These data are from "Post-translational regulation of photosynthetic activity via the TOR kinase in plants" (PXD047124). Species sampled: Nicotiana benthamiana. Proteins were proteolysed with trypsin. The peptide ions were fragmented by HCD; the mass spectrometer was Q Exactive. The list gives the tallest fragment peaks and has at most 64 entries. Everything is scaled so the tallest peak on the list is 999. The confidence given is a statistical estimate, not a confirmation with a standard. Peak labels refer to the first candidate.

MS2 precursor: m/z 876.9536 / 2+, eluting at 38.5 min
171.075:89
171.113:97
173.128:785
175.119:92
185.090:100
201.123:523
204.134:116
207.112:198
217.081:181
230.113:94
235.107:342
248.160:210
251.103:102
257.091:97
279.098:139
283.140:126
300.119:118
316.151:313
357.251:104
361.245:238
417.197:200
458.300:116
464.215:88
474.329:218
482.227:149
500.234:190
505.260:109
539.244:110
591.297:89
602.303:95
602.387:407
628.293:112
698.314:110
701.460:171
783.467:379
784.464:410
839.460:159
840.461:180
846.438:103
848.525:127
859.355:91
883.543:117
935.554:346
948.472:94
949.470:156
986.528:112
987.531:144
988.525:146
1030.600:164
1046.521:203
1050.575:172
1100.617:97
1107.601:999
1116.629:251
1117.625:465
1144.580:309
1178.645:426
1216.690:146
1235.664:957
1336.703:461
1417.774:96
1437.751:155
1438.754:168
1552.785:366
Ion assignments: 173.128 = a2, 201.123 = b2, 207.112 = int. SF-CO, 217.081 = int. DT, 230.113 = int. TGA, 235.107 = int. SF, 248.160 = y2, 316.151 = b3, 361.245 = y3, 417.197 = b4, 474.329 = y4, 500.234 = b5-H2O, 602.387 = y6, 628.293 = b7-H2O, 701.460 = y7, 848.525 = y8, 935.554 = y9, 1050.575 = y10, 1107.601 = y11, 1178.645 = y12, 1235.664 = y13, 1336.703 = y14, 1437.751 = y15, 1438.754 = y15 13C, 1552.785 = y16
Putative peptide: TVDTTGAGDSFVGALLTK
Conf.: almost certain
Molecular formula: C76H125N19O28 | Theoretical neutral mass: 1751.8941 Da | Precursor mass error: -0.9 ppm | Matched intensity: 59% | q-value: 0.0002